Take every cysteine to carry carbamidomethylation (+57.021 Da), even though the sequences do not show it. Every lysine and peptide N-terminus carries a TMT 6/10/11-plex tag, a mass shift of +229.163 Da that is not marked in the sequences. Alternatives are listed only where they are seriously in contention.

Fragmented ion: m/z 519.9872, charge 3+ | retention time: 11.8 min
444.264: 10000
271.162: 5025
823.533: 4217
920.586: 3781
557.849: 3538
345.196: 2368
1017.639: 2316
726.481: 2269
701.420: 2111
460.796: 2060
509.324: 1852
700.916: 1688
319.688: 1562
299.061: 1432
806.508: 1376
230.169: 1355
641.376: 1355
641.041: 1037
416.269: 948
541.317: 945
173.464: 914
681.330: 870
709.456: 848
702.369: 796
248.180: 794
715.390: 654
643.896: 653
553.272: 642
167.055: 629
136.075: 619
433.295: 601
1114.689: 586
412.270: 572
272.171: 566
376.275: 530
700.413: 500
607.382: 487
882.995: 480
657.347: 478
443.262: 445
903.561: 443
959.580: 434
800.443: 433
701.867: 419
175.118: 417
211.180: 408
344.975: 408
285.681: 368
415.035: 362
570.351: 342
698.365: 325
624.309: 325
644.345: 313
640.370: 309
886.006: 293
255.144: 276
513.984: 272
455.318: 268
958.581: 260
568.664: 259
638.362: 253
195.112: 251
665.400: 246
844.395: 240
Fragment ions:
  175.118 y1 +R
  272.171 y2 +P
  726.481 y4 +PK
  823.533 y5 +P
  412.270 y5^2+
  920.586 y6 +P
  460.796 y6^2+
  1017.639 y7 +P
  509.324 y7^2+
  1114.689 y8 +P
  557.849 y8^2+
  607.382 y9^2+ +V
  345.196 b1 +D
  444.264 b2 +V
  541.317 b3 +P
  643.896 b8^2+
  255.144 y2-17
  709.456 y4-17
  806.508 y5-17
  903.561 y6-17
  416.269 a2
  513.984 precursor-18^3+
  195.112 int(PP)
  455.318 int(PK)
  230.169 cleaved tag
Ranking: {"DVPPPPPKPR": "99%"}
Modifications: only the fixed ones | Chemical formula: C67[13C]8H122N16[15N]2O17 | Calculated monoisotopic mass: 1556.9444 Da | Backbone bonds with an ion: 8 of 9 | Order taken from the database: P7-K8

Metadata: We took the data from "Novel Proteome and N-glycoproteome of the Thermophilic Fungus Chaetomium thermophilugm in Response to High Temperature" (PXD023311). The biological source of the sample is Thermochaetoides thermophila. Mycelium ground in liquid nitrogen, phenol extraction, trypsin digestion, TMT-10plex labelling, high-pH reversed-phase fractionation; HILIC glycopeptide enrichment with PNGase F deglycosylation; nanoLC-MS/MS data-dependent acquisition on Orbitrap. Sample conditions: strain: CGMCC 3.17990; material: mycelium; medium: CCM medium; time: 3 days growth; temperature: 30, 50 and 55 °C mixed in one TMT set; fraction: 12. The sample was digested using trypsin. Which instrument and fragmentation? Q Exactive Plus and HCD.